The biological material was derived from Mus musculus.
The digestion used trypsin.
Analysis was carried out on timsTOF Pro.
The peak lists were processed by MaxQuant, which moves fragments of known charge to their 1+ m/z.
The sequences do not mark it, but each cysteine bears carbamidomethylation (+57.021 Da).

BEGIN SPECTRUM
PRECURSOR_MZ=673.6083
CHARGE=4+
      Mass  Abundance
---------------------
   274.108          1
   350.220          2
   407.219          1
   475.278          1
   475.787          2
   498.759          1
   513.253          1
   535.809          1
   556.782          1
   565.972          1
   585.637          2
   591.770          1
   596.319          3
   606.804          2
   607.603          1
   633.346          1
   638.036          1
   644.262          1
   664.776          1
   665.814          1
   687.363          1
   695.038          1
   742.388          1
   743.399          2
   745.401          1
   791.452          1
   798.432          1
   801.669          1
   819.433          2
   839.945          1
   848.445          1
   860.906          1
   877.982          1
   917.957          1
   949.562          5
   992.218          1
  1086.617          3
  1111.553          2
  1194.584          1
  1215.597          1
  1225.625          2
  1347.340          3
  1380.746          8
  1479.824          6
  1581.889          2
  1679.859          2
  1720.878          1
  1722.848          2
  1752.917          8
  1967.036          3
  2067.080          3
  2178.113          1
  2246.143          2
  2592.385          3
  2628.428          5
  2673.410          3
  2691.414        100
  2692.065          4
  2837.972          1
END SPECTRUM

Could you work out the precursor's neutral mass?
Using (m/z − 1.00728) × 4, the mass is 2690.404 Da.

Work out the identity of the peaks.
513.25 y5, 949.56 y9, 475.28 y9++, 1086.62 y10 +H, 1380.75 y12 +FF, 1479.82 y13 +V, 848.45 y15++ +DT, 565.97 y15+++, 1752.92 y16 +G, 1967.04 y17 +K(hib), 2592.39 y22, 350.22 b3 +VHL, 596.32 b5 +VM(ox), 498.76 b8++ +EK(hib)G, 1111.55 b9 +D, 606.80 b10++ +T, 839.95 y15-NH3++, 1194.58 b10-H2O, 2691.41 p

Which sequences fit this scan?
VHLVM(ox)EK(hib)GDTVFFHPLLIHGSGR (prob. 85%)